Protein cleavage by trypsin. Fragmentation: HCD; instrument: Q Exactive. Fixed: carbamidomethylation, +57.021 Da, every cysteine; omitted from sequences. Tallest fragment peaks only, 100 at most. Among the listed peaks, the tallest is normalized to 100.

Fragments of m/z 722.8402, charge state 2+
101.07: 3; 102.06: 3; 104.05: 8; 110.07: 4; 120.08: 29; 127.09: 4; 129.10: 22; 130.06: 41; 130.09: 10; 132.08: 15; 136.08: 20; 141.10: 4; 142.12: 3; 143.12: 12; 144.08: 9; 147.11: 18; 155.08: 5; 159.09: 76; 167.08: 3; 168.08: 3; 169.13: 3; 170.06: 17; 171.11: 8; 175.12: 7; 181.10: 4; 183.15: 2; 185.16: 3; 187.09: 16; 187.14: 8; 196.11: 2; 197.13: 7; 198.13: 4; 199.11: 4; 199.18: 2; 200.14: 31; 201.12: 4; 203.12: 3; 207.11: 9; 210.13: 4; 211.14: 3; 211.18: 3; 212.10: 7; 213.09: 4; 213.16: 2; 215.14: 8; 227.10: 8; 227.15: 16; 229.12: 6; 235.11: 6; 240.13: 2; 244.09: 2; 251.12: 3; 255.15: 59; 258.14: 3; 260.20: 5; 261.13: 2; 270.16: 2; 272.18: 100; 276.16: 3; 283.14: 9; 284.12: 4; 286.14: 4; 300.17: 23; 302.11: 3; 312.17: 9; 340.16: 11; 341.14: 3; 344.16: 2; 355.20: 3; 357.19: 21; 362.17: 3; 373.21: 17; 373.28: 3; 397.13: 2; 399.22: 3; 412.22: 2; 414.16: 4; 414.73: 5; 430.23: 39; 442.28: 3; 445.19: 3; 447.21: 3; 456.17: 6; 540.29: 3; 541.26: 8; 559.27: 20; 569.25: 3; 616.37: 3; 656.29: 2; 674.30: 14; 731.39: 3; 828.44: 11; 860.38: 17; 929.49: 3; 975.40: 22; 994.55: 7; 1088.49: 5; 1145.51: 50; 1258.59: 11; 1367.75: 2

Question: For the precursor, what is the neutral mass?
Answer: 1443.666 Da. Working: subtract the proton mass 1.00728 from the m/z, then multiply by 2.

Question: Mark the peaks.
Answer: 147.11: y1+ | 276.16: y2+ | 373.21: y3+ | 430.23: y4+ | 559.27: y5+ | 674.30: y6+ | 860.38: y7+ | 975.40: y8+ | 1088.49: y9+ | 1145.51: y10+ | 1258.59: y11+ | 300.17: b2+ | 357.19: b3+ | 129.10: y1-H2O+ | 130.09: y1-NH3+ | 258.14: y2-H2O+ | 355.20: y3-H2O+ | 412.22: y4-H2O+ | 541.26: y5-H2O+ | 656.29: y6-H2O+ | 272.18: a2+ | 127.09: int GP-CO | 143.12: int LG-CO | 155.08: int GP | 171.11: int LG | 199.11: int PE-CO | 201.12: int LD-CO | 227.10: int PE | 229.12: int LD | 284.12: int EGP | 286.14: int GLD | 302.11: int DW | 399.22: int LGLD | 102.06: immonium E | 159.09: immonium W

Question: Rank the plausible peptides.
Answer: WLGLDWDEGPEK
Match probability: 99%
Alternative assignments: none

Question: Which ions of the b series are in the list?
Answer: b2 and b3.